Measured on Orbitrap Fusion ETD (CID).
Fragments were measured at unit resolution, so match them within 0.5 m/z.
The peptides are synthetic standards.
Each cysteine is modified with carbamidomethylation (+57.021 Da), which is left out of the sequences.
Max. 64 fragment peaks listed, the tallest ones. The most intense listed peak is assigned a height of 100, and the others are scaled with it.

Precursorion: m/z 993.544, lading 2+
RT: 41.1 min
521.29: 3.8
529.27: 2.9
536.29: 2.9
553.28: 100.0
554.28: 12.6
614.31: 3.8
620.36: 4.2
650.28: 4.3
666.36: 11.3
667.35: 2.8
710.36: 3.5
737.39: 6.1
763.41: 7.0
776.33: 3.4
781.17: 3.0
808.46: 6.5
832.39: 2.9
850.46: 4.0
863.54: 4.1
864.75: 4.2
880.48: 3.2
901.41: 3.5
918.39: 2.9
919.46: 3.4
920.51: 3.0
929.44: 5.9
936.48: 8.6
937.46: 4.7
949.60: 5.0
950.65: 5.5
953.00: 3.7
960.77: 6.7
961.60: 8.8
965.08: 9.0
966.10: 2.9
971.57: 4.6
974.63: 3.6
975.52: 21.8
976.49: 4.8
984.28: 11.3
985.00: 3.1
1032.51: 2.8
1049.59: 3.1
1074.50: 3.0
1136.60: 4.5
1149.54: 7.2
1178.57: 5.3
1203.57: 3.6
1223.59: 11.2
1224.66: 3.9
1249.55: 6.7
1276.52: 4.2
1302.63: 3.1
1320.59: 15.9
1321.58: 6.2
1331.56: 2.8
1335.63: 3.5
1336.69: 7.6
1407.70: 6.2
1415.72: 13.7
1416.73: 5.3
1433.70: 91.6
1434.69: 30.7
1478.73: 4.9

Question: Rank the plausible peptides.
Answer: EQHLAALSSLQAALPPSPR
Probability: 0.99

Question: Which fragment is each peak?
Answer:
536.29: y5-NH3
553.28: y5
554.28: y5 isotope
650.28: b6
666.36: y6
667.35: y6 isotope
737.39: y7
763.41: b7
808.46: y8
832.39: b8-H2O
850.46: b8
918.39: y9-H2O
936.48: y9
937.46: b9
984.28: p-H2O++
1049.59: y10
1136.60: y11
1178.57: b11
1223.59: y12
1224.66: y12 isotope
1249.55: b12
1302.63: b13-H2O
1320.59: b13
1321.58: b13 isotope
1336.69: y13
1407.70: y14
1415.72: b14-H2O
1433.70: b14
1434.69: b14 isotope
1478.73: y15

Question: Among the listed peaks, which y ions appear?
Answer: y5, y6, y7, y8, y9, y10, y11, y12, y13, y14 and y15.

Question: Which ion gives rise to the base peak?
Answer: Ion: y5. m/z: 553.28. Corresponds to the last 5 residues (PPSPR), charge 1+.

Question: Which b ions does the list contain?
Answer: b6, b7, b8, b9, b11, b12, b13 and b14.

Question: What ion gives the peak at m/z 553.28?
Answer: The peak at m/z 553.28 belongs to y5, i.e. the last 5 residues (PPSPR), charge 1+.